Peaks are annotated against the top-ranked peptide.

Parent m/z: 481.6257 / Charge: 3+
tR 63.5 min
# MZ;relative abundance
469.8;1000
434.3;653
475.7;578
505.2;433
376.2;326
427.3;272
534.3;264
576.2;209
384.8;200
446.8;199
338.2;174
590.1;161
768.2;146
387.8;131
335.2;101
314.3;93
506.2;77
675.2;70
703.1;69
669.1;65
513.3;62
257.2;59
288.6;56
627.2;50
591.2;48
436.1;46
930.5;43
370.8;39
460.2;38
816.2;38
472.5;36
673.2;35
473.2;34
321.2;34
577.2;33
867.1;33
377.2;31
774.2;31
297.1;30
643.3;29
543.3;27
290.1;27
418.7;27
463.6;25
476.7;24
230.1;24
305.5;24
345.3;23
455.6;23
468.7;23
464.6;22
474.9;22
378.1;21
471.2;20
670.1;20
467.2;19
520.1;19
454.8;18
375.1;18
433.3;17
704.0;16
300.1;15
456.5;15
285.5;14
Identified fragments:
y1+: 376.2
y2+: 505.2
y3+: 576.2
y4+: 675.2
y4++: 338.2
y5++: 387.8
b2+: 473.2
b4+: 669.1
b4++: 335.2
b5+: 768.2
b5++: 384.8
b6++: 434.3
b7++: 469.8
b8++: 534.3
prec-H2O+++: 475.7
y1+ M+1: 377.2
y2+ M+1: 506.2
y3+ M+1: 577.2
b4+ M+1: 670.1
Possible peptides:
#1 [TMT6plex]-ENPVVVAEK[TMT6plex]: 0.99
Elemental formula: C59[13C]8H113N13[15N]2O19
Precursor mass error: +0.4 ppm
Matched intensity: 70%
Cleavages seen: 6 of 8
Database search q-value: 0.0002
Organism: Mus musculus

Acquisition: Source organism: Mus musculus. Proteolytic enzyme: trypsin. Peptide fragmentation: CID. Fragment tolerance: 0.5 m/z.